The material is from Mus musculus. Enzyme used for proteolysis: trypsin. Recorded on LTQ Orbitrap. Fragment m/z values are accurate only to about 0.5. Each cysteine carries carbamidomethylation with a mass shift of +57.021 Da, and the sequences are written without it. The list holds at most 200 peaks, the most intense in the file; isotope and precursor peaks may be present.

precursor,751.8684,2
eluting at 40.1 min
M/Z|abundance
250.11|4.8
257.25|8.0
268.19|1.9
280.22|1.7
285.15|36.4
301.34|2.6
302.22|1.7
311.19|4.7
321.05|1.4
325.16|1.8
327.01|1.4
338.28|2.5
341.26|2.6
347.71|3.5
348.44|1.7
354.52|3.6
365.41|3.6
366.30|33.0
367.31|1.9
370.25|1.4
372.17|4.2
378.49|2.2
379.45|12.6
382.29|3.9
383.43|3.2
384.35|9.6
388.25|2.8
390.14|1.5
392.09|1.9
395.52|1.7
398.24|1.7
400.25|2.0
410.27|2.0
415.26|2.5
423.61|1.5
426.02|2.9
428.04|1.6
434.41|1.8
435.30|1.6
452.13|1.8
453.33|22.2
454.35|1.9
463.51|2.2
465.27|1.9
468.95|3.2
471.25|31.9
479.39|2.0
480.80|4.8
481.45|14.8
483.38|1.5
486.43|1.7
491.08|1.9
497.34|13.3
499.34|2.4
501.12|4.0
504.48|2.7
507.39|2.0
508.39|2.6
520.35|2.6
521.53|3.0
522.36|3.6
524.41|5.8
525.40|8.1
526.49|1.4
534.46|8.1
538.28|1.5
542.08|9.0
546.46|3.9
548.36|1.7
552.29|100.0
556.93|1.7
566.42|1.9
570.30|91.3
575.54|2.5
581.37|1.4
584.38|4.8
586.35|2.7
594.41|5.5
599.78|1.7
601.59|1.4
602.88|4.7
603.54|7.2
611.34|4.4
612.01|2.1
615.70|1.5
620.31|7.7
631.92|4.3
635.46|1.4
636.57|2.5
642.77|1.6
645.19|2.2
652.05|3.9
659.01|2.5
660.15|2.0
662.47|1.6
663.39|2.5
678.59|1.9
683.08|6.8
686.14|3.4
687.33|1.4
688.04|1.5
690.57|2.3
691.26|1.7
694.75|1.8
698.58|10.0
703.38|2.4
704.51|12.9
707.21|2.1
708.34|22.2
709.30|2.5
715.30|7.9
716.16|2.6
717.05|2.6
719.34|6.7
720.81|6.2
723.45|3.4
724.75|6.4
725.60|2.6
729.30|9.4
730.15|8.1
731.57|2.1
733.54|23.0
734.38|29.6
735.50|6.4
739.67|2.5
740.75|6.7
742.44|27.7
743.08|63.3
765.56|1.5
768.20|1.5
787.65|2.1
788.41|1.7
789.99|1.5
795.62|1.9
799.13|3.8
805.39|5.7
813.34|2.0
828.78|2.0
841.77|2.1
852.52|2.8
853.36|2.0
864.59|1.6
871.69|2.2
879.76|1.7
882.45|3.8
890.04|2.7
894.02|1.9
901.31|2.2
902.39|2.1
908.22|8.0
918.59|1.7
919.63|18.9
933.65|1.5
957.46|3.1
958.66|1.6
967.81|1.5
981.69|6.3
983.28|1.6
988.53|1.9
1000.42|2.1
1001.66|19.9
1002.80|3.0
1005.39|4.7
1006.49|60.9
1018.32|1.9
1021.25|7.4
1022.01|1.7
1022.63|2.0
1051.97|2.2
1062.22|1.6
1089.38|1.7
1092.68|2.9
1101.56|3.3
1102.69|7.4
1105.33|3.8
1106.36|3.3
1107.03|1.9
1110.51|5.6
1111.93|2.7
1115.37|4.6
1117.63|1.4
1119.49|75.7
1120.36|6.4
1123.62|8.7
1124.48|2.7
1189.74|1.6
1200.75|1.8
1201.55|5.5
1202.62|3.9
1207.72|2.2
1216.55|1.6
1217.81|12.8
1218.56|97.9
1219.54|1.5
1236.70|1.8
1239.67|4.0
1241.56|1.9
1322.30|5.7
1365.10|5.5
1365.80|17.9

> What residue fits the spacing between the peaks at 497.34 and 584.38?
Spacing 87.04 -> serine (S), residue mass 87.03.

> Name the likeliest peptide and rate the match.
HFVISNTTGYSDR[Label:13C(6)] - 99%

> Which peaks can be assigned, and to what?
{"1218.56": "y11", "1119.49": "y10", "743.08": "prec-H2O^2", "1006.49": "y9", "285.15": "b2", "366.30": "b3-H2O", "919.63": "y8", "1365.80": "y12", "497.34": "b4", "704.51": "y6", "698.58": "b6", "384.35": "b3", "257.25": "a2", "1120.36": "y10+i", "805.39": "y7", "584.38": "b5", "546.46": "y4", "882.45": "b8-H2O", "1101.56": "y10-H2O", "957.46": "b9", "586.35": "y5-NH3", "1207.72": "b11", "367.31": "b3-H2O+i", "1219.54": "y11+i"}

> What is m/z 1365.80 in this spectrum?
m/z 1365.80 is labelled y12, which refers to the last 12 residues (FVISNTTGYSDR), charge 1+.

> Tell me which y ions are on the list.
y4, y6, y7, y8, y9, y10, y11 and y12.